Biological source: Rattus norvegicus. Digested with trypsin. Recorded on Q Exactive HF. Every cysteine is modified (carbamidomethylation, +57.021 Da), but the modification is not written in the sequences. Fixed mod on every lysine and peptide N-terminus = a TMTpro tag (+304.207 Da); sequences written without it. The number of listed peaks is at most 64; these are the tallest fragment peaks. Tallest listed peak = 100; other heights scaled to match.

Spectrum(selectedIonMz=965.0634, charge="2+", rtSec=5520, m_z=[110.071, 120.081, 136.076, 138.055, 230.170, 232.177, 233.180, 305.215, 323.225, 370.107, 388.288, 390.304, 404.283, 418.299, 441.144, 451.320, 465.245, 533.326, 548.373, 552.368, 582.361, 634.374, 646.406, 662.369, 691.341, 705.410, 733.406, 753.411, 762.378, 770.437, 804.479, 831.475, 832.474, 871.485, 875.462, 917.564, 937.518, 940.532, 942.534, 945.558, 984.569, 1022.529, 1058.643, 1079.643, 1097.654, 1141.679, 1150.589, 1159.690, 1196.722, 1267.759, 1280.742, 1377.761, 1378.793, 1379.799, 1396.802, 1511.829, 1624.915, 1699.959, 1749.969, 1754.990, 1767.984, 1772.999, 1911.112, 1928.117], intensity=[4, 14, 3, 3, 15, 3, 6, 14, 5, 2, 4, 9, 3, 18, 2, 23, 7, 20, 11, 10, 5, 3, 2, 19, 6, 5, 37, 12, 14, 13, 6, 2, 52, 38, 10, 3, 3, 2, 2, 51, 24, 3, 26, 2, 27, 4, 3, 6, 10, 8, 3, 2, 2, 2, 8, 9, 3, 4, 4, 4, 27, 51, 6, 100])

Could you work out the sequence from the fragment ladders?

The precursor's neutral mass is 1928.112 Da, given m/z 965.0634 and charge 2+.

y ladder as read from the C-terminus, with water plus a proton (19.018) as the base:
y1 451.320: +432.302 = K(+304.21)
y2 552.368: +101.048 = T
y 770.437: +218.069 = a gap (could be A + M(+15.99), or M + S, in either order)
y 871.485: +101.048 = T
y 984.569: +113.084 = L/I
y 1097.654: +113.085 = L/I
y 1196.722: +99.068 = V
y 1267.759: +71.037 = A
y 1396.802: +129.043 = E
y 1511.829: +115.027 = D
Last y -> MH+ (whole peptide): 417.29 = L/I with the terminal +304.21

b ions read from the N-terminal end; the starting point is a proton (1.007):
b1 418.299: +417.292 = L/I with the terminal +304.21
b2 533.326: +115.027 = D
b3 662.369: +129.043 = E
b4 733.406: +71.037 = A
b5 832.474: +99.068 = V
b6 945.558: +113.084 = L/I
b7 1058.643: +113.085 = L/I
b8 1159.690: +101.047 = T
b 1377.761: +218.071 = a gap (could be A + M(+15.99), or M + S, in either order)
What remains between the final b ion and the whole peptide (MH+, less water)? 533.35 = a gap (could be K(+304.21) + T, in either order)

Putting the steps together: LDEAVLLT<218.071>TK. This is not a full sequence. Read L as L or I.

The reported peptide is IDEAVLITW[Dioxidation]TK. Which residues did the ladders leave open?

218.071: W[Dioxidation], 218.069 by calculation
Its calculated mass is 1928.112 Da, and the precursor gives 1928.112.

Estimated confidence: fairly high, 90%
Peaks accounted for: y1 at 451.320, y2 at 552.368, y3 at 770.437, y4 at 871.485, y5 at 984.569, y6 at 1097.654, y7 at 1196.722, y8 at 1267.759, y9 at 1396.802, y10 at 1511.829, b1 at 418.299, b2 at 533.326, b3 at 662.369, b4 at 733.406, b5 at 832.474, b6 at 945.558, b7 at 1058.643, b8 at 1159.690, b9 at 1377.761, y3-NH3 at 753.411, y6-H2O at 1079.643, y9-H2O at 1378.793, b8-H2O at 1141.679, a1 at 390.304, a4 at 705.410, a5 at 804.479, a6 at 917.564, cleaved tag at 305.215, y9-H2O iso1 at 1379.799